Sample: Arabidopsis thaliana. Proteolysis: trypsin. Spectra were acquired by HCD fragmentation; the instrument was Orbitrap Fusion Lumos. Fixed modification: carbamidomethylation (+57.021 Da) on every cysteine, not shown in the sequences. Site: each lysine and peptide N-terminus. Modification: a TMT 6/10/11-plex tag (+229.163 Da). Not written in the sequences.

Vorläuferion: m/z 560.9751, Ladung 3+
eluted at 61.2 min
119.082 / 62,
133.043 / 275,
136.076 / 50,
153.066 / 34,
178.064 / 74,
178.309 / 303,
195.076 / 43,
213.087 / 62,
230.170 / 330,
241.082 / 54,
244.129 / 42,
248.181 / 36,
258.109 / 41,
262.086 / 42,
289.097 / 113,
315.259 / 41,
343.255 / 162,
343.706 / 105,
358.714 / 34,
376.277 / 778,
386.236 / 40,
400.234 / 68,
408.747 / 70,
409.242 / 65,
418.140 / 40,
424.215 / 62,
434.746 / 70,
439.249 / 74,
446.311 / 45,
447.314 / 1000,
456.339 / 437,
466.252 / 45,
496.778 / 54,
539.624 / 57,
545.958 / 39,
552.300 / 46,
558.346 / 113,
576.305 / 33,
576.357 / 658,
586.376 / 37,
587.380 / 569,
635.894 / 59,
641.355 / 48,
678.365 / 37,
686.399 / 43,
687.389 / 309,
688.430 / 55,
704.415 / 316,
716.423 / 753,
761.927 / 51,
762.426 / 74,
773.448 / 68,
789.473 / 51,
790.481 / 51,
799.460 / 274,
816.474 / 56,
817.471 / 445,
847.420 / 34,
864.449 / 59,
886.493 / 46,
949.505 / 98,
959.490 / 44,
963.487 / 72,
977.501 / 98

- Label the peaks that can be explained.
  376.277 y1
447.314 y2
576.357 y3
704.415 y4
864.449 y5
343.255 b1
456.339 b2
587.380 b3
716.423 b4
817.471 b5
977.501 b6
558.346 y3-H2O
686.399 y4-H2O
687.389 y4-NH3
343.706 y4-H2O^2
847.420 y5-NH3
424.215 y5-NH3^2
799.460 b5-H2O
959.490 b6-H2O
315.259 a1
688.430 a4
789.473 a5
949.505 a6
258.109 int QE
262.086 int TC
289.097 int CQ
418.140 int CQE
133.043 immonium C(cam)
230.170 tag ion
790.481 a5+i

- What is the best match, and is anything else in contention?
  {"LLMETCQEAK": "99%"}